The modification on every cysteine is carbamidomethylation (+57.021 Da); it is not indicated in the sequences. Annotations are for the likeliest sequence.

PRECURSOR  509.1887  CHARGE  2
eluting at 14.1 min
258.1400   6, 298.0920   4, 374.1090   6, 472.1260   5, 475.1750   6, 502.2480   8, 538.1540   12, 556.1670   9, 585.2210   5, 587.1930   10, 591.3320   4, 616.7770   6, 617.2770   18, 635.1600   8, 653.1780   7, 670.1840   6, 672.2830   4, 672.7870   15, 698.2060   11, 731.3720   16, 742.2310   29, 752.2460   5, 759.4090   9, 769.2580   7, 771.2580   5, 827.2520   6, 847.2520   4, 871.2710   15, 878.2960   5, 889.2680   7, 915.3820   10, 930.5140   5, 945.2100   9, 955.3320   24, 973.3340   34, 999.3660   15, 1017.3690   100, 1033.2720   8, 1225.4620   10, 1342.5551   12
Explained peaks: 258.1400 y2-18; 502.2480 y4; 670.1840 y5; 742.2310 b6; 752.2460 y6-17; 769.2580 y6; 871.2710 b7; 1017.3690 prec
Assignment: TFVDPEEK plus an iron(III) ion in place of three protons (+52.911 Da), site not determined
How sure: 90%
Alternatives: none
Species: Periconia digitata | Measured neutral mass: 1016.363 Da

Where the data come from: The sample is from Periconia digitata. Mycelium ground in liquid nitrogen, sequential Tris/NaCl/urea/guanidine extraction, reduction, alkylation, trypsin digestion, C18 cleanup; nanoUHPLC timsTOF Pro PASEF DDA, Aurora C18 column, 57 min gradient. Conditions of this sample: strain: Y3 (CNCM I-4278); material: mycelium. Digestion was done with trypsin. The peptides were measured on timsTOF Pro.